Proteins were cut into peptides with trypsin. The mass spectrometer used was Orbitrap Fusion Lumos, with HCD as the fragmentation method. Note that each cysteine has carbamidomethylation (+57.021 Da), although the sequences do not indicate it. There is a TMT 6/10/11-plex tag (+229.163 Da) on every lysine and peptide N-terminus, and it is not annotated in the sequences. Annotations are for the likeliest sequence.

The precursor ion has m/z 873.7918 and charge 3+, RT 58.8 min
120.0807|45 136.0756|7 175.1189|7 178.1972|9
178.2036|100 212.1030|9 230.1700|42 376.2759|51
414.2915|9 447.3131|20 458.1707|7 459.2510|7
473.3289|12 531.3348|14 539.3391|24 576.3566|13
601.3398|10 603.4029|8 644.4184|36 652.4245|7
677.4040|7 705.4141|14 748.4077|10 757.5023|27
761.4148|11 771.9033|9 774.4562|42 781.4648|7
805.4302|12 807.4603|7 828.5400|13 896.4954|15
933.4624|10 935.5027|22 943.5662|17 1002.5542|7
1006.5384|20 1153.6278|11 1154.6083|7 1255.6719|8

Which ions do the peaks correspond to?
y1 at 376.2759, y2 at 539.3391, y3 at 652.4245, y4 at 781.4648, y5 at 896.4954, y8 at 1153.6278, b3 at 531.3348, b4 at 644.4184, b5 at 757.5023, b6 at 828.5400, b7 at 943.5662, b10-CH4SO at 1255.6719, imm. F at 120.0807, imm. Y at 136.0756, tag ion at 230.1700

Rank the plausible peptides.
TTVLLADM[+15.9949]NDFGTVN[+0.9840]EIYK 99%

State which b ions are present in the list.
b3, b4, b5, b6 and b7.